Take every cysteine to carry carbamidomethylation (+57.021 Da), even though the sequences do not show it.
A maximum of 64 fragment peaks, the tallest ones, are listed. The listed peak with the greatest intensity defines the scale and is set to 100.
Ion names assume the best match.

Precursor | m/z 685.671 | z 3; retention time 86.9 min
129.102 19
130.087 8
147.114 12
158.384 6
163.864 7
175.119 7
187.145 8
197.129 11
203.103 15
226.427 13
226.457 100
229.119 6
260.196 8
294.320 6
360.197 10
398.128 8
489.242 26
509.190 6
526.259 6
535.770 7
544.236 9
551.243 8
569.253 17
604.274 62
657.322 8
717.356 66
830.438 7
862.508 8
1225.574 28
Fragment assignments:
175.119 y1
360.197 y3
489.242 y4
604.274 y5
717.356 y6
830.438 y7
569.253 b5
1225.574 b11
551.243 b5-H2O
197.129 a2
229.119 internal DI
Peptide matches: {"(pyro)-QIENTLKEGNDILDEANR": "90%"}
Modified residues: cyclisation to pyroglutamate on the N-terminus
Chemical formula: C85H139N25O34
Calculated mass: 2053.9916 Da
Bond coverage: 7 of 17
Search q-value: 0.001
Protein: Laminin subunit alpha-2 (LAMA2, P24043)
Residues: 1827-1844
Protein's organism: Homo sapiens
Neutral mass: 2053.991 Da

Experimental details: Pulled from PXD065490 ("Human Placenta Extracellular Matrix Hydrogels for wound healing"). Sampled organism(s): Homo sapiens. Experimental condition: material: decellularized placental extracellular matrix. Enzyme used for proteolysis: trypsin. Data acquired on Orbitrap Exploris 480.